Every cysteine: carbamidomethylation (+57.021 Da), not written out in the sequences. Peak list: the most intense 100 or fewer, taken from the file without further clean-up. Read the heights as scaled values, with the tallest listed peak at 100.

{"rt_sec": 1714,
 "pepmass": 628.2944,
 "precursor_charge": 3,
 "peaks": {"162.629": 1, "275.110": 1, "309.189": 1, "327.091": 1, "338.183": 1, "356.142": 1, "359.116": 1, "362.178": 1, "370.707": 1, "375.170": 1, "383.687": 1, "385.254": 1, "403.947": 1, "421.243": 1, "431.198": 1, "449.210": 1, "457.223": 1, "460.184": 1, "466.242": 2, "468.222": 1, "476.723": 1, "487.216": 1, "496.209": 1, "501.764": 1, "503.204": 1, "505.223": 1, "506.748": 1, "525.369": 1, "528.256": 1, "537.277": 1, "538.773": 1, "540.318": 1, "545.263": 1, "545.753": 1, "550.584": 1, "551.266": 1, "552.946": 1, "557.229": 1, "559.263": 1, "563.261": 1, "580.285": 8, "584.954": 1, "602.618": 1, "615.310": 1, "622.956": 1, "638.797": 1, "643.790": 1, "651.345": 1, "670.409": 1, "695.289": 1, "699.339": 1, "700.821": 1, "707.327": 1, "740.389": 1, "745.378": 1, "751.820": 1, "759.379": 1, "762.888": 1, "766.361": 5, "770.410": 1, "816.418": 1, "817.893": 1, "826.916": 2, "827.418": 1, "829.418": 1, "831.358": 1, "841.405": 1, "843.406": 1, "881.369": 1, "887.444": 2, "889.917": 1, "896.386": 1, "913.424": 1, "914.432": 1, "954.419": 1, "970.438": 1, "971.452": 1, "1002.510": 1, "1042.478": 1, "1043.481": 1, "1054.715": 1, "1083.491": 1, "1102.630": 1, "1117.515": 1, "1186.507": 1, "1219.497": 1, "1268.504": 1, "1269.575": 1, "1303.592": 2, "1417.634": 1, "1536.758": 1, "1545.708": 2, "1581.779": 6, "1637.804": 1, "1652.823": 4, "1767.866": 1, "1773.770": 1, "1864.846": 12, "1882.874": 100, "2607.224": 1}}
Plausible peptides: {"DDAGKKPEEFWNQYR": "99%"}
Modified residues: none
Molecular formula: C84H119N23O27
Calculated mass: 1881.8646 Da
Error: -1.7 ppm
Matched intensity: 75%
Backbone bonds with an ion: 12 of 14
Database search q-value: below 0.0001
Source protein: CarboxypepD_reg-like domain-containing protein (SAMN05444388_11198, A0A1M5TEN5)
Location: 401-415
Precursor neutral mass: 1881.861 Da
Order not shown by the fragments: P7-E8, Y14-R15
Fragment ions: 338.183 y(2)+, 359.116 b(4)+, 375.170 y(5)-NH3++, 383.687 y(5)++, 385.254 internal-AGKK, 449.210 y(3)-NH3+, 457.223 y(6)++, 466.242 y(3)+, 476.723 b(9)-H2O++, 487.216 b(5)+, 559.263 b(10)++, 563.261 y(4)-NH3+, 580.285 y(4)+, 615.310 b(6)+, 643.790 b(11)-NH3++, 700.821 b(12)-NH3++, 762.888 y(11)++, 766.361 y(5)+, 826.916 y(13)++, 827.418 y(13)++ M+1, 841.405 b(8)+, 913.424 y(6)+, 914.432 y(6)+ M+1, 970.438 b(9)+, 1042.478 y(7)+, 1043.481 y(7)+ M+1, 1117.515 b(10)+, 1303.592 b(11)+, 1417.634 b(12)+, 1545.708 b(13)+, 1581.779 y(12)+, 1652.823 y(13)+, 1767.866 y(14)+, 1882.874 prec+

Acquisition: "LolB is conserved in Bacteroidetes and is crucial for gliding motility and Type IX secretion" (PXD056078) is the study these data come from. In terms of species, the sample is from Flavobacterium johnsoniae. Enzyme: trypsin. Mass spectrometer used: timsTOF Pro.